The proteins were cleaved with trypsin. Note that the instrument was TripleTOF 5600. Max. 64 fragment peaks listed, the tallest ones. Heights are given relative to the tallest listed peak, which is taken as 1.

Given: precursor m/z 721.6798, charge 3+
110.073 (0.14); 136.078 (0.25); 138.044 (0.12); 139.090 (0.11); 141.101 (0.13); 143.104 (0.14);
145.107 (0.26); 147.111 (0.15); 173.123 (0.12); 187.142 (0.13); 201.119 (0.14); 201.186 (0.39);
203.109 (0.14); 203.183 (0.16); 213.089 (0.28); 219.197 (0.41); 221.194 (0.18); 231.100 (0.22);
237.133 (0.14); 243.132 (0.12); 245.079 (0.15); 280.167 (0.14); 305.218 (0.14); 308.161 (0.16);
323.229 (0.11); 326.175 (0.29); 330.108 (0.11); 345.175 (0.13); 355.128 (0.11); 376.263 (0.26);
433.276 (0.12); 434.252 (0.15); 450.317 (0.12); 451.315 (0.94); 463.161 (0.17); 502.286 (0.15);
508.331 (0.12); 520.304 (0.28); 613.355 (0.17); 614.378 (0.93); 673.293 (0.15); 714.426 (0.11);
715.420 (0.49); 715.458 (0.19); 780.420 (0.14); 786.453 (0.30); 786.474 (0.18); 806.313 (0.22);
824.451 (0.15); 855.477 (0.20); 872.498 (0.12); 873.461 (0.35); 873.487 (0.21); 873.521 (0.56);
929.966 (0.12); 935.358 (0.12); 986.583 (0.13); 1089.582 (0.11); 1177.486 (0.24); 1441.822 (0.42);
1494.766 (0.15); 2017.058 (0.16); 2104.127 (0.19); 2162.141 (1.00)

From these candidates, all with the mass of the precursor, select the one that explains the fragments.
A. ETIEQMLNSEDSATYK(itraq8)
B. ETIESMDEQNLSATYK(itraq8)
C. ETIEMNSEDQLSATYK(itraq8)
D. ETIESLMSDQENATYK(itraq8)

Answer: B
Matched b and y ions: 6 for A, 10 for B, 8 for C and 5 for D.

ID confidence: 0.99
Annotated peaks:
mz,ion
451.315,y1
614.378,y2
715.420,y3
786.474,y4
873.487,y5
986.583,y6
231.100,b2
806.313,b7
935.358,b8
1177.486,b10
855.477,y5-H2O
213.089,b2-H2O
326.175,b3-H2O
673.293,b6-H2O
136.078,Y immonium